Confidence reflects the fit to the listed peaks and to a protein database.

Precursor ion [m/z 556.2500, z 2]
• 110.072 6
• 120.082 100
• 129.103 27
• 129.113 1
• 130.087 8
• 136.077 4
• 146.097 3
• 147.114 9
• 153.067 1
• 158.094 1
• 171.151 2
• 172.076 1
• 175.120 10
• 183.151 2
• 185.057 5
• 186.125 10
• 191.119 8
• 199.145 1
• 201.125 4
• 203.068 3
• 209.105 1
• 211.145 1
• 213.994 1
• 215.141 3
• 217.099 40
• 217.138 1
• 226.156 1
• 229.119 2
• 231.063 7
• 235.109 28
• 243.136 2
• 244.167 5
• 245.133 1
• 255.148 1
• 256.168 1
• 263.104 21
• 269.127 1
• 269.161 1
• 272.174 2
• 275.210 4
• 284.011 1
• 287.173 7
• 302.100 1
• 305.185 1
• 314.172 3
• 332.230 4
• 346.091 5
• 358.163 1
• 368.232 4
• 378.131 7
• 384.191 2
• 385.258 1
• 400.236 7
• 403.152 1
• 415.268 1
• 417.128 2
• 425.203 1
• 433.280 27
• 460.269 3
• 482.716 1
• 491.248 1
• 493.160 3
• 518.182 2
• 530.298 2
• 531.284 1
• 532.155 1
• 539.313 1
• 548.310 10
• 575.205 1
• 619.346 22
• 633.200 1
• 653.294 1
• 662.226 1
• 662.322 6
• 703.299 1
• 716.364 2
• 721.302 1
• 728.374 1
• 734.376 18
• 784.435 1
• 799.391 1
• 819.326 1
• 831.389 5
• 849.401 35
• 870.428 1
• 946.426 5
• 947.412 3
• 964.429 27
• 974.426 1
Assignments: 147.114: y(1) +K, 275.210: y(2) +K, 332.230: y(3) +G, 433.280: y(4) +T, 548.310: y(5) +D, 619.346: y(6) +A, 734.376: y(7) +D, 849.401: y(8) +D, 425.203: y(8)^2, 964.429: y(9) +D, 482.716: y(9)^2, 263.104: b(2) +FD, 378.131: b(3) +D, 493.160: b(4) +D, 129.103: y(1)-H2O, 130.087: y(1)-NH3, 415.268: y(4)-H2O, 530.298: y(5)-H2O, 531.284: y(5)-NH3, 716.364: y(7)-H2O, 831.389: y(8)-H2O, 946.426: y(9)-H2O, 235.109: a(2), 186.125: internal GK, 203.068: internal DD-CO, 231.063: internal DD, 269.161: internal TGK-H2O, 287.173: internal TGK, 302.100: internal DDA, 346.091: internal DDD, 403.152: internal DADT, 417.128: internal DDDA, 120.082: imm. F
Peptide matches: {"FDDDADTGKK": "confident, 99%"}
Modified residues: none | Molecular formula: C46H70N12O20 | Monoisotopic mass: 1110.4829 Da | Mass error: +2.3 ppm | Cleavages seen: 9 of 9 | Protein match: Zinc finger HIT domain-containing protein 1 (ZNHIT1, O43257) | Location: 58-67 | Organism: Homo sapiens | Order not fixed by the main ion series: none

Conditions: The specimen is from Homo sapiens. Ion dissociation was performed by HCD.